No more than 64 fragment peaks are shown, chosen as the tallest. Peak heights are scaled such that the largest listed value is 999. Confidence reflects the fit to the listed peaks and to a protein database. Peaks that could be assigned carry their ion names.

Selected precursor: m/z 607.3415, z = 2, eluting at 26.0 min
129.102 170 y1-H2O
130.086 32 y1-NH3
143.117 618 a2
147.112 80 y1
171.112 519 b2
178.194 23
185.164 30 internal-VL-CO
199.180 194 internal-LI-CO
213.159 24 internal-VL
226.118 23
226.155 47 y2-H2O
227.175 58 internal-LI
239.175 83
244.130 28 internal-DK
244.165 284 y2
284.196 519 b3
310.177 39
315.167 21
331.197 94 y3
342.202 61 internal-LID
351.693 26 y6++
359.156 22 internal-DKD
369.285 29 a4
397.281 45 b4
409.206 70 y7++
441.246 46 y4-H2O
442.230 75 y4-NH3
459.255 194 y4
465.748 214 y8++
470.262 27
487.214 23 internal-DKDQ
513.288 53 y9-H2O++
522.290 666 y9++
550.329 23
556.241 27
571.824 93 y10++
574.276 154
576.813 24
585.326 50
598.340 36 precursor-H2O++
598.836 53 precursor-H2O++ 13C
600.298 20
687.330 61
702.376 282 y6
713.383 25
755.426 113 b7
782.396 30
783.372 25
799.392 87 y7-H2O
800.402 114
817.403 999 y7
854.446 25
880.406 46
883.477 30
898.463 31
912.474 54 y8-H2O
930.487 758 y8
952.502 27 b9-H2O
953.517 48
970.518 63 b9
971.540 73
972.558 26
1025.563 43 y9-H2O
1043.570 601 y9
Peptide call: AVLIDKDQSPK, 99%
Mods: none
Formula: C53H92N14O18
Calculated mass: 1212.6714 Da
Error: -2.4 ppm
Bond coverage: 9 of 10
From protein: 3-hydroxyisobutyryl-CoA hydrolase, mitochondrial (HIBCH, Q6NVY1)
Neutral mass: 1212.668 Da
Order not shown by the fragments: K6-D7

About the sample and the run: Sample source (organism): Homo sapiens. Experimental condition: material: retinal pigment epithelium, organelle-enriched fraction; clinical group: early AMD (Minnesota Grading System stage 2). For digestion, trypsin was used. Instrument = Orbitrap Fusion Lumos.